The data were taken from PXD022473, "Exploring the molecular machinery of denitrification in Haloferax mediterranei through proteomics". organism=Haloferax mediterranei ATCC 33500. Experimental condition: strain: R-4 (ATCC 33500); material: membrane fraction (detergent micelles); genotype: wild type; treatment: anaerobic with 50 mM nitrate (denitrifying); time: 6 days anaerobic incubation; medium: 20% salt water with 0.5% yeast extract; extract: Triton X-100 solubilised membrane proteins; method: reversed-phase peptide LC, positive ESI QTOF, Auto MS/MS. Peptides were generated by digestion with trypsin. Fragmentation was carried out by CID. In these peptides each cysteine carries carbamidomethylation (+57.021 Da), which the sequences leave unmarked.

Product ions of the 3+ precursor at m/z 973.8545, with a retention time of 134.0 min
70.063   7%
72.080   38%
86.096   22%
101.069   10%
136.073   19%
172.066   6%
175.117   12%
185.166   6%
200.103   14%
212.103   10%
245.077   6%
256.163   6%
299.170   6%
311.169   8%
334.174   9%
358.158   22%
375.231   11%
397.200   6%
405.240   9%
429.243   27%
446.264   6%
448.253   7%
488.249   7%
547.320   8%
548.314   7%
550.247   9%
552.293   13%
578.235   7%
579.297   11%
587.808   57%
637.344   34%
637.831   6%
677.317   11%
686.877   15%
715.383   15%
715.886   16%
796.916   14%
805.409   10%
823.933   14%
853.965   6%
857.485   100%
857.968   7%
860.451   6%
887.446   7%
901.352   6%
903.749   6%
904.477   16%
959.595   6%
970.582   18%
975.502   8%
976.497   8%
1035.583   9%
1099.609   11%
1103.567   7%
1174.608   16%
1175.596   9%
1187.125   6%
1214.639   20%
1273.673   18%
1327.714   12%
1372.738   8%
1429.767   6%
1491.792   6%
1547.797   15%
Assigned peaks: 175.117: y1 +R, 375.231: y3 +TV, 446.264: y4 +A, 547.320: y5 +T, 857.485: y8 +PNV, 429.243: y8++, 970.582: y9 +L, 1099.609: y10 +E, 1214.639: y11 +D, 1327.714: y12 +I, 1547.797: y14 +GY, 823.933: y15++ +V, 448.253: b3 +(+43.01)-YLK, 805.409: b6 +DLE, 904.477: b7 +V, 975.502: b8 +A, 1103.567: b9 +Q, 552.293: b9++, 1174.608: b10 +A, 587.808: b10++, 1273.673: b11 +V, 637.344: b11++, 1372.738: b12 +V, 686.877: b12++, 1429.767: b13 +G, 715.383: b13++, 796.916: b14++ +Y, 1187.125: b21++, 887.446: b7-NH3, 579.297: b10-NH3++, 200.103: AQ internal, 212.103: PN internal, 245.077: DE internal, 256.163: VVG internal, 299.170: VAQ internal, 311.169: PNV internal, 334.174: GYI internal, 358.158: DLE internal, 70.063: imm. P, 72.080: imm. V, 86.096: imm. L/I, 136.073: imm. Y, 715.886: b13++ 13C
Candidates: {"(+43.01)-YLKDLEVAQAVVGYIDELPNVTATVR": "low"}
Precursor neutral mass: 2918.542 Da